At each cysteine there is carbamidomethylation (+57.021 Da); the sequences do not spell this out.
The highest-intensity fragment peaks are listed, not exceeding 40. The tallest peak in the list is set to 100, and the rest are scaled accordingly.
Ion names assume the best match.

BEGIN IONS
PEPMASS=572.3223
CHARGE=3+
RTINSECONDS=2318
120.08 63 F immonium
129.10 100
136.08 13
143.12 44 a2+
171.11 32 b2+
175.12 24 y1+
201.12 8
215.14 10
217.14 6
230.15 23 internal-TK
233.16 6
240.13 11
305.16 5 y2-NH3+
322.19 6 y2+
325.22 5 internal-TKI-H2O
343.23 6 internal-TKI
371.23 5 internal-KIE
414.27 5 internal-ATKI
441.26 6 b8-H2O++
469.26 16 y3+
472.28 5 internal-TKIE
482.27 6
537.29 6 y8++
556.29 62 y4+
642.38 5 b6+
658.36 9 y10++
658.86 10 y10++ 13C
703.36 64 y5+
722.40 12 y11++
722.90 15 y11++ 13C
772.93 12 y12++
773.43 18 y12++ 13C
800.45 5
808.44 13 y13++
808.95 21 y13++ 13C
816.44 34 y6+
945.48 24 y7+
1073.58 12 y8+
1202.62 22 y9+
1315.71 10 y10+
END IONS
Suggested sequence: VATKIEKELFSFFR
Posterior probability: 0.99
Calculated monoisotopic mass: 1713.9454 Da
Mass error: -0.2 ppm
Explained intensity: 78%
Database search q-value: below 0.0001
Source protein: PHD finger protein 3 (PHF3, Q92576)
Residues: 958-971
Species: Homo sapiens

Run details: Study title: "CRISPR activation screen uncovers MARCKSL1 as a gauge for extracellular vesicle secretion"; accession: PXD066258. Derived from Homo sapiens. Proteins were subjected to digestion with trypsin. Fragmented by HCD.